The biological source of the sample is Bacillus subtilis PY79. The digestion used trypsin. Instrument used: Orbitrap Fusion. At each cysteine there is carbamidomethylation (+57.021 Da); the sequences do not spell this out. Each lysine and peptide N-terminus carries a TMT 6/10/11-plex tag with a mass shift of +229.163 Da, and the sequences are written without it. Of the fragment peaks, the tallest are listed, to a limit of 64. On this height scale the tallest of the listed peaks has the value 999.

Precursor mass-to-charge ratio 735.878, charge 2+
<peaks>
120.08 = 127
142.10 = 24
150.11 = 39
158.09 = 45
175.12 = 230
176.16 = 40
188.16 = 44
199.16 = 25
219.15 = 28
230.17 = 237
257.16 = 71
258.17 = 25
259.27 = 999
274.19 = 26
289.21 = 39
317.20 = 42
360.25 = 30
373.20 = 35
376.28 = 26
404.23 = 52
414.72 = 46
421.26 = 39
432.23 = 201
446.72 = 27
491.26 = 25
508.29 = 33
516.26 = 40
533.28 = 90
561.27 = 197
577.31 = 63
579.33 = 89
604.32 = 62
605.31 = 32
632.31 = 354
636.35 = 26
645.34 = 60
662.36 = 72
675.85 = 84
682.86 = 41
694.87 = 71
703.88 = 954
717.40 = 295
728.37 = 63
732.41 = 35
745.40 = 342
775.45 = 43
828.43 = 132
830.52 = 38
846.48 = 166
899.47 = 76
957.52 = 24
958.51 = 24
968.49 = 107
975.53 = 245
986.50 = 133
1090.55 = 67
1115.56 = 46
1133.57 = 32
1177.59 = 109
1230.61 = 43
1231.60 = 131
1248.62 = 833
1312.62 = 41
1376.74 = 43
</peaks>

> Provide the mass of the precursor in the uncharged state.
1469.741 Da [(m/z − 1.00728) × 2].

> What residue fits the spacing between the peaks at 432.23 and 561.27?
Between the peaks lies a gap of 129.04, matching glutamate (E), for which the residue mass is 129.04.

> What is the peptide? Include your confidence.
SDEAIM(+15.99)ASFVR, near certain

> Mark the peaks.
Imm-F: 120.08
y1-NH3: 158.09
y1: 175.12
cleaved tag: 230.17
y2-NH3: 257.16
y2: 274.19
a1: 289.21
b1: 317.20
a2: 404.23
y3: 421.26
b2: 432.23
y4-NH3: 491.26
y4: 508.29
a3: 533.28
b3: 561.27
y5: 579.33
a4: 604.32
b4: 632.31
y6-CH4SO: 662.36
precursor-CH4SO^2+: 703.88
a5: 717.40
b5: 745.40
y7-CH4SO: 775.45
b6-CH4SO: 828.43
y8-CH4SO: 846.48
b7-CH4SO: 899.47
y9-CH4SO: 975.53
b8-CH4SO: 986.50
y10-CH4SO: 1090.55
b9-CH4SO: 1133.57

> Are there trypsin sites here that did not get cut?
No missed sites.

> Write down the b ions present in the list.
b1, b2, b3, b4 and b5.

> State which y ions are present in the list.
y1, y2, y3, y4 and y5.